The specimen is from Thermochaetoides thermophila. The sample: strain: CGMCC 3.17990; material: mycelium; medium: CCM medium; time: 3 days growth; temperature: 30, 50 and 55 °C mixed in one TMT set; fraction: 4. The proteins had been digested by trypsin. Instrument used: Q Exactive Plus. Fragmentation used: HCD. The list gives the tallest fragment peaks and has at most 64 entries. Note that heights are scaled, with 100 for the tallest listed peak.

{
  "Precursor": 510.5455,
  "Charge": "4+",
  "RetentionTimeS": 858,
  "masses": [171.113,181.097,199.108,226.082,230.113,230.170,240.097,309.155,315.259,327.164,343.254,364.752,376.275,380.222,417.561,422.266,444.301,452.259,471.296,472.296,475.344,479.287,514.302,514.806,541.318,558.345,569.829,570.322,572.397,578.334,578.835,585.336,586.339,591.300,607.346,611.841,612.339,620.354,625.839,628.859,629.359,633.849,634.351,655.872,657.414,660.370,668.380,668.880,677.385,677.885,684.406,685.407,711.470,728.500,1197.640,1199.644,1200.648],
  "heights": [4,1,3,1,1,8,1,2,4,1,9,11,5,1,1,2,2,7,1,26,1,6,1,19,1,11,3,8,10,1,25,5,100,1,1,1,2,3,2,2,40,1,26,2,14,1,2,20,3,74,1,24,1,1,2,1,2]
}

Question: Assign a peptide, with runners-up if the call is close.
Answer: (+229.16)-IENVPTQANDRPVK(+229.16) (0.99)

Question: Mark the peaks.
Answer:
ion	m/z
y1	376.275
y2	475.344
y3	572.397
y4	728.500
y4^2	364.752
y5^2	422.266
y6^2	479.287
y7^2	514.806
y8^2	578.835
y9^2	629.359
y10^2	677.885
y10^3	452.259
b1	343.254
b2	472.296
b3	586.339
b4	685.407
y4-NH3	711.470
y8-H2O^2	569.829
y8-NH3^2	570.322
y9-H2O^2	620.354
y10-H2O^2	668.880
b4-NH3	668.380
a1	315.259
a2	444.301
a3	558.345
a4	657.414
int. PT-CO	171.113
int. PT-H2O	181.097
int. PT	199.108
int. TQ	230.113
int. PTQ-H2O	309.155
int. PTQ	327.164
intact tag	230.170

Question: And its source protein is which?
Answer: Peptidyl-prolyl cis-trans isomerase (CTHT_0027920, G0S7F1, Chaetomium thermophilum), residues 173 to 186.

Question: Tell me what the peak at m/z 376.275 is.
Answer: The ion at m/z 376.275 is y1, corresponding to the last residue (K), charge 1+.

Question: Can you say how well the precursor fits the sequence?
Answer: The deviation from the calculated m/z of 510.5467 is -2.3 ppm.

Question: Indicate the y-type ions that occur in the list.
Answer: y1, y2, y3, y4, y5, y6, y7, y8, y9 and y10.